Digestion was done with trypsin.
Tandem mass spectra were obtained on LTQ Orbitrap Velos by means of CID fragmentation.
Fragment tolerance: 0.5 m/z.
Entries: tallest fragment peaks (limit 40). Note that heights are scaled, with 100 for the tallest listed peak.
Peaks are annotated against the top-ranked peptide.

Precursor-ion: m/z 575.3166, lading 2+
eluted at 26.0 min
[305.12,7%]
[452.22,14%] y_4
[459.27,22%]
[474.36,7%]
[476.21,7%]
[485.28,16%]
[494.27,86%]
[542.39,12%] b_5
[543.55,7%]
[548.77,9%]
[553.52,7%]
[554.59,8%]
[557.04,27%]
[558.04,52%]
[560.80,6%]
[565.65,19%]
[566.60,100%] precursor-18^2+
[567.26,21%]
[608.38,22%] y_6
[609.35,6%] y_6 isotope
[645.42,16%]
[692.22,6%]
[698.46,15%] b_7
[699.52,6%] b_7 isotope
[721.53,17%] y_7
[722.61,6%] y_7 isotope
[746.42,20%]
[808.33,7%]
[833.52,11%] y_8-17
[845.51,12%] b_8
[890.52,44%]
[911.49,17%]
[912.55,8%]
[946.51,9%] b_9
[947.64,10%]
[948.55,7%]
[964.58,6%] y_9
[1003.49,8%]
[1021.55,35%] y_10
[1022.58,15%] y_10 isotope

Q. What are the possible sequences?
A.
#1 KGNEIGVFTGK [0.99]

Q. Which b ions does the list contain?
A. b5, b7, b8 and b9.

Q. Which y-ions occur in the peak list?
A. y4, y6, y7, y9 and y10.

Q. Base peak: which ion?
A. m/z 566.60 is assigned as precursor-18^2+, that is, the whole peptide after loss of water.